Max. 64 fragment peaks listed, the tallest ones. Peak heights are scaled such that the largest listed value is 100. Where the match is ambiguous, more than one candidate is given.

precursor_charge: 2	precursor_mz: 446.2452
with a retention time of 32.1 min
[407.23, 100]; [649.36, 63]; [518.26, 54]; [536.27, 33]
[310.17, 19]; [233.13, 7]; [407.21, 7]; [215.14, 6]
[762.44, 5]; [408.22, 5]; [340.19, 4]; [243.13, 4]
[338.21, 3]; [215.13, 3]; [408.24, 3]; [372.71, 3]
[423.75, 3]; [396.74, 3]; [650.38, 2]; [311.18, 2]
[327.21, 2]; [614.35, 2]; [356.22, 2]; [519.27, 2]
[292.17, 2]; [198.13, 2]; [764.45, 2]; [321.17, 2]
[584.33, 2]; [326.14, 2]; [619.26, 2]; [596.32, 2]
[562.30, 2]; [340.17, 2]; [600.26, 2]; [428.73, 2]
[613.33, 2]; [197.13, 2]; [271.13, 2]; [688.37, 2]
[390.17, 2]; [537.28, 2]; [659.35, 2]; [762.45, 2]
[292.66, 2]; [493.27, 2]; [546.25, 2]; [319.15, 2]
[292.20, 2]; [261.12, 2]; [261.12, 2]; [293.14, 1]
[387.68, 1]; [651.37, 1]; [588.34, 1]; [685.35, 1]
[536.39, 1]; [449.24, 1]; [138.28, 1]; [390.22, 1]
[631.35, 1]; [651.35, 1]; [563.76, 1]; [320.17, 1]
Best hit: ELIEPYK
Match confidence: 65%
Other contenders: none of these 35%
Fragment annotation: 215.14 -> a2 | 233.13 -> int PY-CO | 243.13 -> b2 | 261.12 -> int PY | 292.17 -> y2-H2O | 293.14 -> y2-NH3 | 310.17 -> y2 | 338.21 -> b3-H2O | 340.19 -> int IEP | 356.22 -> b3 | 372.71 -> y6-H2O 2+ | 390.17 -> int EPY | 407.23 -> y3 | 518.26 -> y4-H2O | 536.27 -> y4 | 631.35 -> y5-H2O | 649.36 -> y5 | 762.44 -> y6

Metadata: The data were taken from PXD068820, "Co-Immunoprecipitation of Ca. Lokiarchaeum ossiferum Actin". In terms of species, the sample is from Candidatus Lokiarchaeum ossiferum. The sample: material: formaldehyde-crosslinked cell lysate; treatment: anti-Lokiactin antibody pull-down; extract: immunoprecipitation, on-bead digest. The proteins had been digested by trypsin. Recorded on timsTOF HT.